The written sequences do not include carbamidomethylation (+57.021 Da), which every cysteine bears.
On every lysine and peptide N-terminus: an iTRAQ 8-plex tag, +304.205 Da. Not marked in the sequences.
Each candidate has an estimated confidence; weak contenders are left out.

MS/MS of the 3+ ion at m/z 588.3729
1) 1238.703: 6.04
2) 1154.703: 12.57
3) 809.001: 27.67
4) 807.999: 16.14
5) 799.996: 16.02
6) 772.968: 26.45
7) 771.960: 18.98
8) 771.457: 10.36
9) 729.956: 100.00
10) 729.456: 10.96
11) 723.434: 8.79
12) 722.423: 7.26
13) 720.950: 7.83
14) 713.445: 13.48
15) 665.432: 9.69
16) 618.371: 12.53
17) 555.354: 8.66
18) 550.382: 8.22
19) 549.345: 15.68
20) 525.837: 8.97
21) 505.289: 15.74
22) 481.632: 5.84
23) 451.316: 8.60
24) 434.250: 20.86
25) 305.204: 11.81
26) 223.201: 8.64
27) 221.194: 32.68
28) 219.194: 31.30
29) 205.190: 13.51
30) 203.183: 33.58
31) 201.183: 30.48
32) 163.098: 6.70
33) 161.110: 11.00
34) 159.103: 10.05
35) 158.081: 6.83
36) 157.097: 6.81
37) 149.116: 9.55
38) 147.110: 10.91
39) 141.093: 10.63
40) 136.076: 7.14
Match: EAIKYKV [99%]
Modified residues: only the fixed ones; Elemental formula: C61[13C]21H139N18[15N]3O20; Share of listed intensity explained: 15%; Backbone bonds with an ion: 5 of 6; Neutral mass: 1762.097 Da; Stretches of unproven order: K6-V7
Peak identities:
y2: 550.38
y3: 713.45
y6^2: 665.43
b1: 434.25
b2: 505.29
b3: 618.37
b4^2: 525.84
immonium Y: 136.08

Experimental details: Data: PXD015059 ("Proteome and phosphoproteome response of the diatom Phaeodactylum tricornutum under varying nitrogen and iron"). The biological source of the sample is Phaeodactylum tricornutum. Sample details: material: cells; fraction: fraction 4. These spectra were measured on LTQ Orbitrap Velos.